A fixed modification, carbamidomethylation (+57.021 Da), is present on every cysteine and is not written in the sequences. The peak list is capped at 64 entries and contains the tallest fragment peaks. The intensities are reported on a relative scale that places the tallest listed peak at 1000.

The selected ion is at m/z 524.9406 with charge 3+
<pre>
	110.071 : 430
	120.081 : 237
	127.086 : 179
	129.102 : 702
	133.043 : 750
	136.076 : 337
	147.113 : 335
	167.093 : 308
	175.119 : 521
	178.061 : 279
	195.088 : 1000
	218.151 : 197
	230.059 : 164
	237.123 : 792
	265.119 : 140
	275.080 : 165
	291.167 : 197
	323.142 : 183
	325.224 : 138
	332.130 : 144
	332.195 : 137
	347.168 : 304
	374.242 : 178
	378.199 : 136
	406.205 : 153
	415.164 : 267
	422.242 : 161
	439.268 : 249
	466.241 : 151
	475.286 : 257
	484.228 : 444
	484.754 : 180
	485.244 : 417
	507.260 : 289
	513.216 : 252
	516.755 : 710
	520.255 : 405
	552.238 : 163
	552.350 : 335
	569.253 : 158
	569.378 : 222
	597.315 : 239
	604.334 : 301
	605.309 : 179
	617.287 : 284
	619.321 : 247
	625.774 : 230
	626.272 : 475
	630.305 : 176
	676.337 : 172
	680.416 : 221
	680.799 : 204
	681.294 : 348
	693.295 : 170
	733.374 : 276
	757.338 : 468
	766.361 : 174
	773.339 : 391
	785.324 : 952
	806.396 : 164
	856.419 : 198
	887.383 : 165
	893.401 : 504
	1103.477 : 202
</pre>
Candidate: KPVNLQCEETGVAK - 0.99
Mods: only the fixed ones | Chemical formula: C66H113N19O23S | Calculated monoisotopic mass: 1571.7977 Da | Mass error: +1.4 ppm | Backbone bonds with an ion: 10 of 13 | From protein: FAT atypical cadherin 1 (Fat1, A0A1L1SQU7) | Residues: 669-682 | Protein's organism: Mus musculus | Order not fixed by the main ion series: K1-V3, G11-V12
Peak labels: y1-H2O at 129.10 | imm C(cam) at 133.04 | y1 at 147.11 | y2 at 218.15 | b3 at 325.22 | b6-NH3 2+ at 332.20 | y4 at 374.24 | b4-NH3 at 422.24 | b4 at 439.27 | y5 at 475.29 | b8 2+ at 485.24 | b5 at 552.35 | y6 at 604.33 | b6 at 680.42 | y7 at 733.37 | y8 at 893.40
Apparently also in the isolation window: GHQFSCVCLHGDR (3+), giving y1 at 175.12 | b2 at 195.09 | y3 at 347.17 | y4 at 484.23 | y5 at 597.32 | y6 at 757.34 | y9 at 1103.48

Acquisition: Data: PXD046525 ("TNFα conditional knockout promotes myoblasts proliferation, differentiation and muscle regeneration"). The sample was obtained from Mus musculus. The protease here was trypsin. Recorded with HCD fragmentation (instrument: Orbitrap Exploris 480).